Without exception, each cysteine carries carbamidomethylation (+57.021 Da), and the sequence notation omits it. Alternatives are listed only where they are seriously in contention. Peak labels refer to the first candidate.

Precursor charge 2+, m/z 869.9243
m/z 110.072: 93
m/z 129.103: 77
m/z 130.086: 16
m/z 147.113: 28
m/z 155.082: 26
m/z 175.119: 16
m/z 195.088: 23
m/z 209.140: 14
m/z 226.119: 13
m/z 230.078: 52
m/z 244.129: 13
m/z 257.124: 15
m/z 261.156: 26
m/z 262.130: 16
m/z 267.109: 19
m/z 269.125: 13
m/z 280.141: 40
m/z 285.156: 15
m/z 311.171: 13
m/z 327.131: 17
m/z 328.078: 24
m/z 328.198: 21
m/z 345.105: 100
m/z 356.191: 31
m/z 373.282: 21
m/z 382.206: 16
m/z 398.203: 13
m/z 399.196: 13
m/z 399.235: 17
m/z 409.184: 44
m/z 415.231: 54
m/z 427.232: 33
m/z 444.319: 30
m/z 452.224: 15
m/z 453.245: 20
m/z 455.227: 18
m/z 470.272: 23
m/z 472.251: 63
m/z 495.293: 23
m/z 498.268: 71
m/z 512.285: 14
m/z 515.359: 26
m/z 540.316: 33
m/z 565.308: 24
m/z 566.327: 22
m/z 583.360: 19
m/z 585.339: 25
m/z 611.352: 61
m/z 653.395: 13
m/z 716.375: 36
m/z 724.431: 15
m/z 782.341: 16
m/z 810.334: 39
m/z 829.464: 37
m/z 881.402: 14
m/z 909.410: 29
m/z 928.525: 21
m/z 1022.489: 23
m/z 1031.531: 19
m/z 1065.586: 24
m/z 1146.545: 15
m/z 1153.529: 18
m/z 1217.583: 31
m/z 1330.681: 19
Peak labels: 175.12 [y1], 716.38 [y6], 1031.53 [y9], 1146.55 [y10], 1217.58 [y11], 1330.68 [y12], 280.14 [b3], 409.18 [b4], 262.13 [b3-H2O], 110.07 [immonium H]
Interpretation: AAHEIADESVQIWGGR
Reliability: strong, 90%
PTMs: none
Formula: C75H115N23O25
Monoisotopic mass: 1737.8434 Da
Error: -5.4 ppm
Explained intensity: 18%
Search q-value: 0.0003
Taxon: Neurospora crassa
Measured neutral mass: 1737.834 Da

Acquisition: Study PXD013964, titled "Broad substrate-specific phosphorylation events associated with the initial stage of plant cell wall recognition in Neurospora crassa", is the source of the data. The analysed material came from Neurospora crassa. The sample: strain: FGSC 2489; genotype: wild type; medium: Vogel's salts, pre-grown on 2% sucrose; treatment: D-galacturonic acid + L-rhamnose; dose: 1 mM each; time: 2 minute. Protein digestion was performed with trypsin. Instrument | Q Exactive.